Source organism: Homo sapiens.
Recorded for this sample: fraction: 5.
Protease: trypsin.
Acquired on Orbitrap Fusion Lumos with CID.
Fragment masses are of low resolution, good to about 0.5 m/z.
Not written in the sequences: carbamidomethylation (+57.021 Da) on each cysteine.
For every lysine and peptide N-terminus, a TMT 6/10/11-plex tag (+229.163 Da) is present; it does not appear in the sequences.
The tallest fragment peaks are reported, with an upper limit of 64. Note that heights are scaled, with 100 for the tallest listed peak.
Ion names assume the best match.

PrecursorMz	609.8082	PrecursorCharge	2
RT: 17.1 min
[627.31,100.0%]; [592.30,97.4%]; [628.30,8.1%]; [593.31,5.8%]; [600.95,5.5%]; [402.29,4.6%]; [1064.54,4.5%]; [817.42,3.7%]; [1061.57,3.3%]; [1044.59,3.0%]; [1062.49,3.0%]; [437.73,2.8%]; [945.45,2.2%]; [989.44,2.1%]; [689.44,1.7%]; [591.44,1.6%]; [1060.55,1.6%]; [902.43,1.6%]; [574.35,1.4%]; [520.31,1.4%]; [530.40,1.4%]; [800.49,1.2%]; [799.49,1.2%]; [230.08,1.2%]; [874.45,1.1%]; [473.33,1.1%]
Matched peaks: 627.31 y6+ | 592.30 b3+ | 628.30 y6+ 13C | 593.31 b3+ 13C | 600.95 parent-H2O++ | 402.29 y4+ | 817.42 b5+ | 1044.59 b8+ | 945.45 b7+ | 689.44 b4+ | 874.45 b6+
Call: SCDPQGAVR [0.99]
Modified residues: only the fixed ones; Calculated mass: 1217.6026 Da; Precursor mass error: -0.6 ppm; Backbone bonds with an ion: 6 of 8; Protein match: Agrin (AGRN, O00468); Position in protein: 848-856; Specificity: one end was not made by the enzyme; Order not shown by the fragments: S1-D3